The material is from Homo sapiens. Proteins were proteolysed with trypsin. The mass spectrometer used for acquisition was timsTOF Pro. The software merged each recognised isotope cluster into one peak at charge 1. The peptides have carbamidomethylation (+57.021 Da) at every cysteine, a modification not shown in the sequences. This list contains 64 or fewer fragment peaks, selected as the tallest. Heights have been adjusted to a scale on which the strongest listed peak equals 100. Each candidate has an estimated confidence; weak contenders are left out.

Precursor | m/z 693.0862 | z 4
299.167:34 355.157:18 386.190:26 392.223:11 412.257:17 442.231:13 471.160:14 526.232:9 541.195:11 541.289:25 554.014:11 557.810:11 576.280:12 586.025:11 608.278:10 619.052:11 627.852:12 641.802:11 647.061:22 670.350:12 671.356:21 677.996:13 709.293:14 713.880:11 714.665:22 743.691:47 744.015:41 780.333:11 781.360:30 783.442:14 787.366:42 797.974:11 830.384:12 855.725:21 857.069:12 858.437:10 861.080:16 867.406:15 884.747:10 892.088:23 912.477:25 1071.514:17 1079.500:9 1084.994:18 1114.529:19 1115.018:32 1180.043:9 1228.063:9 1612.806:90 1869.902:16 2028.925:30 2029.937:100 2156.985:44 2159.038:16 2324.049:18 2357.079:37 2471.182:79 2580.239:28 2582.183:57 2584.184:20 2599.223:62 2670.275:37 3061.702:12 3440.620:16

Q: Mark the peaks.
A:
- b3, 299.167
- y7^2+, 392.223
- b4, 412.257
- AQLE internal, 442.231
- b5, 541.289
- y6, 670.350
- y19^3+, 743.691
- y7, 783.442
- y8, 912.477
- y18^2+, 1079.500
- y19^2+, 1115.018
- y14, 1612.806
- y16, 1869.902
- y17, 2029.937
- y21, 2471.182
- y22-NH3, 2582.183
- y22, 2599.223
- y23, 2670.275

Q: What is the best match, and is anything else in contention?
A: VAQLEAQCQEPCKDTVQ(+0.98)IHDITGK
Match probability: 98%

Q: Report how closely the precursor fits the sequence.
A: Calc. m/z 693.0850, error +1.7 ppm.